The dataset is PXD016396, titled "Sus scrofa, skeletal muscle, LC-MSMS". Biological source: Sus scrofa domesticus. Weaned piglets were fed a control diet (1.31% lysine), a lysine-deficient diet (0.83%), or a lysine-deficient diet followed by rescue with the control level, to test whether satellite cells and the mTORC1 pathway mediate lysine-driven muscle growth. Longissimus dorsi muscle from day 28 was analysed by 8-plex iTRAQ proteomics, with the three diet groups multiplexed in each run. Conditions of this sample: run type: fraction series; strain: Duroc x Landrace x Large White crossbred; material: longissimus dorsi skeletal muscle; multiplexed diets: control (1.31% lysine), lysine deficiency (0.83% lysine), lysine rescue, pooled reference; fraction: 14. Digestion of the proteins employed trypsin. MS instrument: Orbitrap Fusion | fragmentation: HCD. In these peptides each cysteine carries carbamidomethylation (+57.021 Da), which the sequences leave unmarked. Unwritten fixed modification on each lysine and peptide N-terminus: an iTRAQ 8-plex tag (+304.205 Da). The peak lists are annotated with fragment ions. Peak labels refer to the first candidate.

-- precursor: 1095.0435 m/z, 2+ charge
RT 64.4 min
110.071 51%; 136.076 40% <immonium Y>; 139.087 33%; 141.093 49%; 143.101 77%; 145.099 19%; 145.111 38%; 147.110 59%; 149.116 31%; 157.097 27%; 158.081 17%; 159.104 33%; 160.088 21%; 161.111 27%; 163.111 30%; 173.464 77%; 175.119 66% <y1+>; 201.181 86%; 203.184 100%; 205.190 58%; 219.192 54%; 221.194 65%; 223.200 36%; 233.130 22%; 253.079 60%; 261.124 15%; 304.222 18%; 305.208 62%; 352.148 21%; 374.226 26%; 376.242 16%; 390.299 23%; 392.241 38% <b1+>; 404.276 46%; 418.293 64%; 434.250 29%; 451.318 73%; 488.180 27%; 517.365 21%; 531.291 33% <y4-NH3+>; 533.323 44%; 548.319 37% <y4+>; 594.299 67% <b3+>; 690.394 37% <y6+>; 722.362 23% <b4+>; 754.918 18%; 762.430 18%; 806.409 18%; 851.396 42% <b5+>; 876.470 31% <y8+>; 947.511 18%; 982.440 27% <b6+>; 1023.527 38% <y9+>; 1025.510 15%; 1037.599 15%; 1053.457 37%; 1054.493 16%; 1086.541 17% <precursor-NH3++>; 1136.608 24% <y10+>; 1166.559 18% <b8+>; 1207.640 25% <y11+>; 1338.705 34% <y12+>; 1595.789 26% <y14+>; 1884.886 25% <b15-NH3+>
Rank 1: SSDQEMAIFGEAAPYLR
P(correct): 0.99
Theoretical neutral mass: 2188.0777 Da | Precursor error: -2.4 ppm | Matched intensity: 27% | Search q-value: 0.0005 | Observed mass: 2188.072 Da | Stretches of unproven order: S2-D3, G10-E11, P14-L16